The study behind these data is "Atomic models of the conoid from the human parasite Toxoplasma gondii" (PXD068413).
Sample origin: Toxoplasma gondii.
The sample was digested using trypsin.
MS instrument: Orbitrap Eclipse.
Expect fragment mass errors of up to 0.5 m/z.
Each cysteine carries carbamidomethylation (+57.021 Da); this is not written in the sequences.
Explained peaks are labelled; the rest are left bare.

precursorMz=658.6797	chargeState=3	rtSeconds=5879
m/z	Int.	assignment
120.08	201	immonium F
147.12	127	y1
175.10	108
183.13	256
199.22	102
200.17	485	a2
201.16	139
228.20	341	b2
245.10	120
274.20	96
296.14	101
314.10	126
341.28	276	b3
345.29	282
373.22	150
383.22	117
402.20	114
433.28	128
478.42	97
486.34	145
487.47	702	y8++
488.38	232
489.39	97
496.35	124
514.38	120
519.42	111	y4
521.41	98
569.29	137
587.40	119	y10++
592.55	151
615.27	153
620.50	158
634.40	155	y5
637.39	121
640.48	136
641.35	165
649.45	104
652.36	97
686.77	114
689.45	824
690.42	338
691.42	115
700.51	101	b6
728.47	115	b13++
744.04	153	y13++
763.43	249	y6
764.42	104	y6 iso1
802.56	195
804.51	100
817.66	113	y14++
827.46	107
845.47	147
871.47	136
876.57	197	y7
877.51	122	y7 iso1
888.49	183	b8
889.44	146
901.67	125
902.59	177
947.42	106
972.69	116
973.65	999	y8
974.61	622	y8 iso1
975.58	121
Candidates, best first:
  NLIFPDTSLPLEDCIVK (prob. 99%)
Modifications: only the fixed ones
Formula: C89H144N20O28S
Calculated monoisotopic mass: 1973.0180 Da
Mass error: -0.4 ppm
Bonds covered: 12 of 16
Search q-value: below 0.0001
Source protein: Glucose-6-phosphate 1-dehydrogenase (TGME49_278830, A0A125YW58)
Protein positions: 221-237
Protein's organism: Toxoplasma gondii
Measured neutral mass: 1973.017 Da